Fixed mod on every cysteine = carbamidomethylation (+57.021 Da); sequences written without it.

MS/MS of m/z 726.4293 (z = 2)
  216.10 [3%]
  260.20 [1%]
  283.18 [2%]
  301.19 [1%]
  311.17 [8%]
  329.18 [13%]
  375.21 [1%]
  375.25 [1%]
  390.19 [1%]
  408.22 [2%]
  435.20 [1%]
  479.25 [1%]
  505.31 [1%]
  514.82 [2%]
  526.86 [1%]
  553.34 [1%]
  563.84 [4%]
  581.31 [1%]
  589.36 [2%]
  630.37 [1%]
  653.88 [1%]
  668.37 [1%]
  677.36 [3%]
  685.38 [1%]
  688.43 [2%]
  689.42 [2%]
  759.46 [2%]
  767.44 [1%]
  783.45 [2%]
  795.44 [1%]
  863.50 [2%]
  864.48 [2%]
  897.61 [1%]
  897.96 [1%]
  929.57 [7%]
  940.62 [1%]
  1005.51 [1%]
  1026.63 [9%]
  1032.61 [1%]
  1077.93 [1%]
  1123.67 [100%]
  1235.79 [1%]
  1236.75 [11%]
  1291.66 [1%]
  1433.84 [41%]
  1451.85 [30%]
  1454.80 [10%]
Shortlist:
  QSLPPGLAVK[hydroxyisobutyryl]DLK | 0.85
Modified residues: hydroxyisobutyrylation on K10 | Bonds covered: 8 of 12 | Source protein: Large ribosomal subunit protein eL38 (Rpl38, Q9JJI8) | Precursor neutral mass: 1450.844 Da | Stretches of unproven order: Q1-S2, G6-L7, K10-D11, L12-K13
Assignments: y2 260.20, y4 589.36, y5 688.43, y6 759.46, y8 929.57, y9 1026.63, y10 1123.67, y11 1236.75, b2 216.10, b3 329.18, b9 863.50, y10-18^2 553.34, y12-17^2 653.88, b3-18 311.17, b4-18 408.22, a3 301.19, precursor 1451.85

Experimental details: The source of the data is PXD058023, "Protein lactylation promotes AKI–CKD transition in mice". Sampled organism(s): Mus musculus. Digestion enzyme: trypsin. Spectra were acquired on timsTOF Pro. The software merged each recognised isotope cluster into one peak at charge 1.